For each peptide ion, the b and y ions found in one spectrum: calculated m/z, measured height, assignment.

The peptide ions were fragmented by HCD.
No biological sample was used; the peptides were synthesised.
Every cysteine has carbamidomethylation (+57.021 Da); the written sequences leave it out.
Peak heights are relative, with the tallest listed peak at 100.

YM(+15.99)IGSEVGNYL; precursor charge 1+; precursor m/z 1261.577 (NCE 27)
295.165  11.0 [y2]
311.106  85.0 [b2]
409.208  6.0 [y3]
424.190  42.0 [b3]
466.230  9.0 [y4]
481.212  41.0 [b4]
565.298  34.0 [y5]
568.244  24.0 [b5]
694.341  18.0 [y6]
697.286  86.0 [b6]
781.373  12.0 [y7]
796.355  100.0 [b7]
838.394  21.0 [y8]
853.376  29.0 [b8]
951.478  56.0 [y9]
967.419  60.0 [b9]
1098.514  4.0 [y10]
1130.482  81.0 [b10]

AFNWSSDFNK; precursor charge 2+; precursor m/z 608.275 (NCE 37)
147.113  24.0 [y1]
219.113  72.0 [b2]
261.156  62.0 [y2]
333.156  27.0 [b3]
408.224  51.0 [y3]
519.235  1.0 [b4]
523.251  23.0 [y4]
610.283  48.0 [y5]
697.315  100.0 [y6]
883.394  36.0 [y7]
997.437  25.0 [y8]

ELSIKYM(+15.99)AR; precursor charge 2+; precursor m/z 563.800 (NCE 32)
175.119  14.0 [y1]
243.134  37.0 [b2]
246.156  8.0 [y2]
330.166  31.0 [b3]
342.679  35.0 [y5^2]
393.191  14.0 [y3]
399.221  18.0 [y6^2]
442.737  76.0 [y7^2]
499.279  31.0 [y8^2]
556.255  95.0 [y4]
684.350  100.0 [y5]
797.434  26.0 [y6]
884.466  63.0 [y7]
952.481  1.0 [b8]
997.550  2.0 [y8]